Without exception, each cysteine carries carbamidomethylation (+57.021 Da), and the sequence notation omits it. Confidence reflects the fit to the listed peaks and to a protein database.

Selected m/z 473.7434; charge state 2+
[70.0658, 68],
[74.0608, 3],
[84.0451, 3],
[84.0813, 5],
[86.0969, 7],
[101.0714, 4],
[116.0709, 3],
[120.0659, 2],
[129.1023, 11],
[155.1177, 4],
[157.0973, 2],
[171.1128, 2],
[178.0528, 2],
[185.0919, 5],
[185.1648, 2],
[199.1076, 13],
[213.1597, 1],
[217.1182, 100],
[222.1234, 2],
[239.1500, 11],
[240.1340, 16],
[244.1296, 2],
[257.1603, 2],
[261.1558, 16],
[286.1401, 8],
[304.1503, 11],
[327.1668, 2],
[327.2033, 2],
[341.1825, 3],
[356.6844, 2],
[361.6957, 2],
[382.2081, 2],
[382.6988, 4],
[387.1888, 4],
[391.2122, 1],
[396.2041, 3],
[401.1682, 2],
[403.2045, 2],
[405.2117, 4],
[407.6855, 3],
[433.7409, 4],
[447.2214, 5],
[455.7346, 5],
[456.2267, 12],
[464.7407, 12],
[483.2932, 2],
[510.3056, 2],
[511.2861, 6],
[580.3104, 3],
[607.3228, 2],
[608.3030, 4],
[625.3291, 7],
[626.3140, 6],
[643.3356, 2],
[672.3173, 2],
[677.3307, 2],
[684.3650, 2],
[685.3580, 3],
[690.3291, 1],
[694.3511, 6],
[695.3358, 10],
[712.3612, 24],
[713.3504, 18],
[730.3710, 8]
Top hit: QKTGLDSPT
How sure: 98%
Monoisotopic mass: 945.4767 Da
Precursor mass error: -4.7 ppm
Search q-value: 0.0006
From protein: Fibronectin (FN1, P02751)
Taxon: Homo sapiens
Termini: one end was not made by the enzyme
Order not shown by the fragments: Q1-K2, T3-D6
Annotated peaks:
[70.0658, 68] (imm. P),
[74.0608, 3] (imm. T),
[84.0451, 3] (imm. Q-NH3),
[84.0813, 5] (imm. K-NH3),
[86.0969, 7] (imm. L/I),
[101.0714, 4] (a1),
[116.0709, 3] (?),
[120.0659, 2] (y1),
[129.1023, 11] (?),
[155.1177, 4] (?),
[157.0973, 2] (int. SP-CO),
[171.1128, 2] (int. GL),
[178.0528, 2] (?),
[185.0919, 5] (int. SP),
[185.1648, 2] (?),
[199.1076, 13] (y2-H2O),
[213.1597, 1] (?),
[217.1182, 100] (y2),
[222.1234, 2] (?),
[239.1500, 11] (b2-H2O),
[240.1340, 16] (b2-NH3),
[244.1296, 2] (?),
[257.1603, 2] (b2),
[261.1558, 16] (?),
[286.1401, 8] (y3-H2O),
[304.1503, 11] (y3),
[327.1668, 2] (?),
[327.2033, 2] (?),
[341.1825, 3] (b3-NH3),
[356.6844, 2] (b7-H2O++),
[361.6957, 2] (?),
[382.2081, 2] (?),
[382.6988, 4] (?),
[387.1888, 4] (int. TGLD),
[391.2122, 1] (?),
[396.2041, 3] (?),
[401.1682, 2] (y4-H2O),
[403.2045, 2] (?),
[405.2117, 4] (b8-H2O++),
[407.6855, 3] (?),
[433.7409, 4] (?),
[447.2214, 5] (?),
[455.7346, 5] (?),
[456.2267, 12] (?),
[464.7407, 12] (prec-H2O++),
[483.2932, 2] (?),
[510.3056, 2] (b5-H2O),
[511.2861, 6] (b5-NH3),
[580.3104, 3] (?),
[607.3228, 2] (?),
[608.3030, 4] (?),
[625.3291, 7] (b6-H2O),
[626.3140, 6] (b6-NH3),
[643.3356, 2] (b6),
[672.3173, 2] (y7-H2O),
[677.3307, 2] (?),
[684.3650, 2] (?),
[685.3580, 3] (?),
[690.3291, 1] (y7),
[694.3511, 6] (?),
[695.3358, 10] (?),
[712.3612, 24] (b7-H2O),
[713.3504, 18] (b7-NH3),
[730.3710, 8] (b7)

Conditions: The sample was sourced from Homo sapiens. The peptides come from proteins digested with trypsin. Fragmentation mode: HCD.